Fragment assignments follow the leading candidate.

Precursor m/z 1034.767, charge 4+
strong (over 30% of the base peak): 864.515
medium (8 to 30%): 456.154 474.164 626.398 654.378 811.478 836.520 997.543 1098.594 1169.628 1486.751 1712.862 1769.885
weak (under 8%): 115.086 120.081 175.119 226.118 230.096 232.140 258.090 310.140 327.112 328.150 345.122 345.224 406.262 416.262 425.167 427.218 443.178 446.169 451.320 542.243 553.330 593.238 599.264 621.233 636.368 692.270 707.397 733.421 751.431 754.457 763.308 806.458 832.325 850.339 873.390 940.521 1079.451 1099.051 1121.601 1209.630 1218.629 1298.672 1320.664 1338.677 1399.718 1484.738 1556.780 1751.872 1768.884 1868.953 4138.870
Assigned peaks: 175.119 y1 +R, 232.140 y2 +G, 345.224 y3 +L, 416.262 y4 +A, 626.398 y6 +PL, 754.457 y7 +Q, 811.478 y8 +G, 940.521 y9 +E, 997.543 y10 +G, 1098.594 y11 +T, 1169.628 y12 +A, 1298.672 y13 +E, 1399.718 y14 +T, 1486.751 y15 +S, 1768.884 y18 +GPQ, 406.262 b1 +[+304.2071]-T, 553.330 b2 +F, 654.378 b3 +T, 751.431 b4 +P, 864.515 b5 +I, 1121.601 b7 +PC[+57.0215], 1484.738 b10 +SEF, 636.368 b3-H2O, 733.421 b4-H2O, 836.520 a5, 226.118 internal-PQ, 230.096 internal-PC[+57.0215]-CO, 258.090 internal-PC[+57.0215], 310.140 internal-PTE-H2O, 327.112 internal-PC[+57.0215]S-H2O, 328.150 internal-PTE, 345.122 internal-PC[+57.0215]S, 427.218 internal-IDPT, 443.178 internal-DPTE, 474.164 internal-PC[+57.0215]SE, 621.233 internal-PC[+57.0215]SEF, 692.270 internal-PC[+57.0215]SEFA, 120.081 imm. F
Assignment: [+304.2071]-TFTPIPC[+57.0215]SEFAASIDPTEVGPQSTEATGEGQPLALGR
Chance of being right: 0.99
Formula: C174[13C]7H284N44[15N]2O62S | Matched intensity: 78% | Cleavages seen: 22 of 36 | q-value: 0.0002 | Measured neutral mass: 4135.039 Da

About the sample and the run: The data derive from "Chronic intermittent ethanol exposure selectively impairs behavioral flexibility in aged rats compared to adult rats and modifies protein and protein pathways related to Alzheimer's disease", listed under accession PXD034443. Source organism: Rattus norvegicus. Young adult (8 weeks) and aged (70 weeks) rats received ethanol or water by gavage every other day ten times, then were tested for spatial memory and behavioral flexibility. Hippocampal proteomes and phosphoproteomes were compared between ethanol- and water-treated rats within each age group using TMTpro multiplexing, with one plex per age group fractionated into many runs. Sample conditions: material: hippocampus; time: young adult (8 weeks old at start); tmt mix: ethanol gavage and water gavage rats; fraction: 21. The protein sample was treated with trypsin for digestion. The peptides were measured on Q Exactive HF.